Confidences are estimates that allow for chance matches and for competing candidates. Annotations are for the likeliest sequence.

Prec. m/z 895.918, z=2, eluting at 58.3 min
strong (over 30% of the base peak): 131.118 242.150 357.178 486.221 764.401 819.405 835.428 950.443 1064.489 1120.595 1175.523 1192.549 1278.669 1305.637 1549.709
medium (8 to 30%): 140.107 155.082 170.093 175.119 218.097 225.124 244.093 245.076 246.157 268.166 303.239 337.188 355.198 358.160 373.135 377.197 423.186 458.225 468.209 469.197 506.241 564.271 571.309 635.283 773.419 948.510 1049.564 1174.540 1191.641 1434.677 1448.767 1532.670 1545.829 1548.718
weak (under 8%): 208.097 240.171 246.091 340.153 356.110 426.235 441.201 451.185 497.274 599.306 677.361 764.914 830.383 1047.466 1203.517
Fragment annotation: y1+ 175.119; y2+ 246.157; y3+ 377.197; y4+ 506.241; y5+ 635.283; y6+ 819.405; y7+ 950.443; y8+ 1064.489; y9+ 1192.549; y10+ 1305.637; y11+ 1434.677; y12+ 1549.709; b2+ 242.150; b3+ 357.178; b4+ 486.221; b5+ 599.306; y8-NH3+ 1047.466; y9-H2O+ 1174.540; y9-NH3+ 1175.523; y12-NH3+ 1532.670; y13-H2O++ 830.383; b2-NH3+ 225.124; b3-NH3+ 340.153; b4-H2O+ 468.209; b4-NH3+ 469.197; a4+ 458.225; a5+ 571.309; internal NM-CO 218.097; internal QD 244.093; internal DE 245.076; internal NM 246.091; internal DEI 358.160; internal QDE 373.135
Suggested sequence: LQDEIQNMK[Propionyl]EEMAR
Match confidence: 0.90
Modified residues: propionylation on K9
Molecular formula: C73H123N21O27S2
Theoretical neutral mass: 1789.8339 Da
Matched intensity: 64%
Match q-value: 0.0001
Source protein: Vimentin (VIM, P08670)
Residues: 365-378
Stretches of unproven order: L1-Q2

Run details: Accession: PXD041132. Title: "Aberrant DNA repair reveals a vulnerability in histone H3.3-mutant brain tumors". Sample origin: Homo sapiens. Experimental condition: strain: U2OS; material: cells (histone gel bands from total extract). Protease used: trypsin. Fragment spectra were generated by HCD and measured on Q Exactive HF.